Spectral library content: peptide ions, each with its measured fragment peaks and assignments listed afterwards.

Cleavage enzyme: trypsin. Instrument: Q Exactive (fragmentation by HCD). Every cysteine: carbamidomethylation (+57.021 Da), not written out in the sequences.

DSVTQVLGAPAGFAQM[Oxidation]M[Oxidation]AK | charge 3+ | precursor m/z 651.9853
136.08|80
141.10|56
147.11|27 [y1]
169.10|68
175.07|28 [a2]
175.12|38
177.10|28
185.13|27
201.12|37 [y2-NH3]
203.07|46 [b2]
226.12|64 [int(GAP)]
230.11|100
270.18|29 [int(VLG)]
284.12|88 [b3-H2O]
329.18|58 [int(VTQ)]
345.19|28
385.17|32 [b4-H2O]
403.18|30 [b4]
448.22|29 [y4-CH4SO]
488.28|40
510.25|45 [y10-CH4SO(2+)]
512.22|33 [y4]
542.25|100 [y10(2+)]
576.28|27 [y5-CH4SO]
603.31|43
630.31|32 [b6]
640.28|37 [y5]
647.32|66 [y6-CH4SO]
711.32|77 [y6]
766.37|38
787.41|27
794.39|28 [y7-CH4SO]
851.41|79 [y8-CH4SO]
915.41|71 [y8]
922.44|39 [y9-CH4SO]
935.52|31
955.50|29
986.44|41 [y9]
1019.50|75 [y10-CH4SO]
1083.49|62 [y10]
Confidence: 99%

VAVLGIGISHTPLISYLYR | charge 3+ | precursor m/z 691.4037
143.12|47 [a2]
147.11|12
171.11|99 [b2]
175.12|17 [y1]
185.16|21 [int(VL-CO)]
199.18|50 [int(LI-CO)]
201.12|10 [int(IS)]
213.16|10 [int(VL)]
225.10|16 [int(SH)]
225.16|25
227.18|15 [int(LI)]
228.13|14 [int(GIG)]
270.18|60 [b3]
283.14|10
312.16|12
313.22|10
326.15|12 [int(SHT)]
341.22|21 [int(AVLG)]
342.20|20
496.25|10
573.32|10
577.27|50
599.31|22
622.84|11 [y10-H2O(2+)]
666.36|21 [y11-H2O(2+)]
701.36|22 [y5]
751.91|11
760.42|12 [y13(2+)]
763.47|12
814.45|10 [y6]
836.46|12 [y15-H2O(2+)]
845.47|28 [y15(2+)]
888.42|22
902.01|21 [y16(2+)]
1024.58|100 [y8]
1125.63|33 [y9]
1154.65|29
1155.65|29
1262.69|19 [y10]
1349.72|25 [y11]
Confidence: 99%

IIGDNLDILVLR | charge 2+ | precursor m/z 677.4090
110.07|2
120.08|7
125.29|2
125.29|4
125.41|2
129.10|3
136.08|7
171.11|3 [int(IG)]
175.12|16 [y1]
183.11|5
199.18|100 [a2]
201.12|4 [int(LD-CO)]
227.17|20 [b2]
229.12|3 [int(LD)]
284.20|2 [b3]
286.14|4 [int(IGD)]
287.10|4 [int(GDN)]
288.20|10 [y2]
342.20|2 [int(LDI)]
343.16|2 [int(DNL)]
355.16|3
372.19|3
383.15|2
387.27|8 [y3]
400.18|5 [int(IGDN)]
468.24|6
496.24|3 [b5-NH3]
500.35|13 [y4]
513.27|3 [b5]
613.44|22 [y5]
628.29|3
669.40|4
728.46|27 [y6]
741.38|3 [b7]
841.55|9 [y7]
955.59|14 [y8]
1070.62|6 [y9]
1110.62|3 [y10-NH3]
1127.64|87 [y10]
1240.72|6 [y11]
Confidence: 99%

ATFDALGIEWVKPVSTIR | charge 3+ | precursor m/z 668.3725
145.10|28 [a2]
159.09|11 [imm(W)]
171.11|12 [int(LG)]
173.09|25 [b2]
175.12|15 [y1]
206.10|35
213.09|17
218.15|21
221.13|21
251.12|83
263.10|34 [int(FD)]
279.12|20
300.15|19 [int(DAL)]
302.15|12 [b3-H2O]
326.17|12
334.14|24 [int(FDA)]
350.15|14
357.18|15 [int(DALG)]
364.15|11 [int(TFD)]
418.26|21
517.33|13
598.30|11
607.85|17 [y10(2+)]
630.42|11
672.40|100 [y6]
692.90|44 [y12(2+)]
749.44|20 [y13(2+)]
784.96|19 [y14(2+)]
785.46|20 [y14(2+) M+1]
800.50|59 [y7]
842.49|38
842.97|19
883.43|11
899.56|40 [y8]
916.51|15
1085.64|34 [y9]
1127.63|16
1214.69|34 [y10]
1274.70|12
1384.79|15 [y12]
Confidence: 99%

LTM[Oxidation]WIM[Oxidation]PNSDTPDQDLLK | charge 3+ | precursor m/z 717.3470
159.09|7 [imm(W)]
175.12|14
185.16|9
187.14|9 [y3(2+)]
201.12|7
203.12|10
212.10|13
213.09|8
213.16|9
215.14|11 [b2]
260.20|9 [y2]
267.12|31
276.17|19
288.13|9
295.11|37
334.12|7
344.16|9 [b3-H2O]
352.13|38
362.17|9 [b3]
380.13|9
414.16|10 [int(PNSD)]
414.73|17 [y7(2+)]
435.17|13 [int(TM[Oxidation]W)]
447.20|12 [int(M[Oxidation]WI)]
456.17|12 [int(PDQD)]
468.73|11
499.17|14
506.26|12
548.25|8 [b4]
616.37|9 [y5]
653.32|14
653.81|12
685.81|11
828.44|35 [y7]
839.40|8
929.49|10 [y8]
936.46|100
1076.51|20
1131.55|10 [y10]
1140.51|15
Confidence: 99%